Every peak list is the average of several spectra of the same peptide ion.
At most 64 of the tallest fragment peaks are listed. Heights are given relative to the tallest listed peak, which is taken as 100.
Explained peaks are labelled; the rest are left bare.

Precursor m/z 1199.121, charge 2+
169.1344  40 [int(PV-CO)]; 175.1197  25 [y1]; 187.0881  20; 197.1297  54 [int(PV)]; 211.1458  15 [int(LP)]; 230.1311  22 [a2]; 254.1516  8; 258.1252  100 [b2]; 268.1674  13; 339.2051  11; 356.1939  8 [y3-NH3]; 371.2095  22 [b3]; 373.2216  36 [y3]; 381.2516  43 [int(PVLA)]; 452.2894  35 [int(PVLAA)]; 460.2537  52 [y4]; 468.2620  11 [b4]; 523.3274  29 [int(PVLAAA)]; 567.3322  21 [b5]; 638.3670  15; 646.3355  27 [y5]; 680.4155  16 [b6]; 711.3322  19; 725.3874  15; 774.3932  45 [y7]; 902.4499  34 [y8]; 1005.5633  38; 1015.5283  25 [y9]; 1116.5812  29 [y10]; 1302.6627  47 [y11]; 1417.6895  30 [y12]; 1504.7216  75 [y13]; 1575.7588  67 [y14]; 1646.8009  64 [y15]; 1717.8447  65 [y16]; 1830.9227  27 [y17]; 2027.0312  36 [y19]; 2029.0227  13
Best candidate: AWLPVLAAASDWTLQGAWSPTR (0.99)
Modified residues: none | Formula: C112H165N29O30 | Bond coverage: 18 of 21 | Source protein: Putative oxidoreductase YceM (yceM, P75931) | Location: 18-39 | Taxon: Escherichia coli | Stretches of unproven order: A1-W2, G16-A17, P20-T21

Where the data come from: The sample was prepared from Escherichia coli. Fragmentation type: HCD.